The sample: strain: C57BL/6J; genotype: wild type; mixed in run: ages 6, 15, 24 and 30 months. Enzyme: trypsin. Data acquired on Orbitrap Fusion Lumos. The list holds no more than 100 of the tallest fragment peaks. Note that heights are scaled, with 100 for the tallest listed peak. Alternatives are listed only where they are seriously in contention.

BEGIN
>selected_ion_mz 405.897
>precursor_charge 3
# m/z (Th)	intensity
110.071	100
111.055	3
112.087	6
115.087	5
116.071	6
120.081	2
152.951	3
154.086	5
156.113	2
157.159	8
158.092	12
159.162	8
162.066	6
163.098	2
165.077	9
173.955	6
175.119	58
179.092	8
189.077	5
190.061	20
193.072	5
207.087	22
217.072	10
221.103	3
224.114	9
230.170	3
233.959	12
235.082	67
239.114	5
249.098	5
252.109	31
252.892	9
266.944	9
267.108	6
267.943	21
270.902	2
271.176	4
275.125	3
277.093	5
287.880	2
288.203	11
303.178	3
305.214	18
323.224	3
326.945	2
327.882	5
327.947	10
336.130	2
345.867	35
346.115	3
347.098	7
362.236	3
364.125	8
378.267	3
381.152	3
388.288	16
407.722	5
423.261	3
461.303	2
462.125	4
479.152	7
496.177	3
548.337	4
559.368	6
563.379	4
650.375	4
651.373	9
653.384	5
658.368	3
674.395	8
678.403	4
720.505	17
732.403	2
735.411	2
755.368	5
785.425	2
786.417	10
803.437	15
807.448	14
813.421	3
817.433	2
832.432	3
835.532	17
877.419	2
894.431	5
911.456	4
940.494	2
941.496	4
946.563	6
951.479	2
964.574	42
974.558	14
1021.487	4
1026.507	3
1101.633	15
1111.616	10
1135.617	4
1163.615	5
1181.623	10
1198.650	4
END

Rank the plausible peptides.
NHEDK[TMTpro]IR
Confidence: very high
Alternatives: -

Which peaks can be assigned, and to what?
ion	m/z
imm H	110.071
b(2)-NH3	235.082
y(1)	175.119
y(5)	964.574
b(2)	252.109
whole tag	305.214
y(4)	835.532
y(3)	720.505
y(6)	1101.633
y(1)-NH3	158.092
y(2)	288.203
a(2)	224.114
b(3)-NH3	364.125
b(4)-NH3	479.152
HE internal	267.108
y(5)-H2O	946.563
imm R-NH3	112.087
HE-CO internal	239.114
HE-H2O internal	249.098
DK[TMTpro] internal	548.337
y(2)-NH3	271.176
b(5)-NH3	911.456
b(3)	381.152
b(4)	496.177

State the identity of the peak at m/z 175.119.
What appears at m/z 175.119 is y(1), namely the last residue (R), charge 1+.

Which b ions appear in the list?
b2, b3 and b4.

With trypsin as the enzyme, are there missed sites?
1, namely after K5.